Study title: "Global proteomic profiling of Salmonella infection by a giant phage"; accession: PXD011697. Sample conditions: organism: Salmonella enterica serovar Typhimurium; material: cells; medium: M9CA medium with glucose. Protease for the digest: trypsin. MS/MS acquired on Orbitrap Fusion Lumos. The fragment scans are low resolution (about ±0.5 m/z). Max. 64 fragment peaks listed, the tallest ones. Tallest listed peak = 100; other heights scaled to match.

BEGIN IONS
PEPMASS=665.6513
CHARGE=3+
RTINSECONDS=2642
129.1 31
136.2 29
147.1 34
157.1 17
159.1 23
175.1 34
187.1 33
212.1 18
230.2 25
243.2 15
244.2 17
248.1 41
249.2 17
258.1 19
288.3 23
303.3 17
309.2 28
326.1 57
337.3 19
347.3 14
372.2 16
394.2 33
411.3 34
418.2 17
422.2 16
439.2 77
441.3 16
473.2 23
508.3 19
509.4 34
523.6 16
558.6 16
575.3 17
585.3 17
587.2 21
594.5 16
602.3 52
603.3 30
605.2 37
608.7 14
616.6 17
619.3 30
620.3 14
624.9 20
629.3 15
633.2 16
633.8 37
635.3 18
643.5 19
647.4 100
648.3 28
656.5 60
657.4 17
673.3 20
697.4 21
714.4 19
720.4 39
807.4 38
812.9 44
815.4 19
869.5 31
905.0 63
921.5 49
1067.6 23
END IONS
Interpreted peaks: 147.1 y1 +K | 248.1 y2 +T | 347.3 y3 +V | 418.2 y4 +A | 619.3 y6 +SN | 720.4 y7 +T | 807.4 y8 +S | 921.5 y9 +N | 633.2 y12²⁺ +DTQ | 697.4 y14²⁺ +AG | 212.1 b2 +(+26.02)-QG | 326.1 b3 +N | 439.2 b4 +I | 602.3 b5 +Y | 673.3 b6 +A | 129.1 y1-H2O | 230.2 y2-H2O | 629.3 b12-H2O²⁺ | 136.2 Imm-Y | 620.3 y6 13C
Shortlist:
1. (+26.02)-QGNIYAGDTQNSTSNAVTK, 0.90
Theoretical neutral mass: 1993.9341 Da; Matched intensity: 36%; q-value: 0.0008; Precursor neutral mass: 1993.932 Da; Residues whose order the peaks leave open: Q1-G2, D8-Q10, S14-N15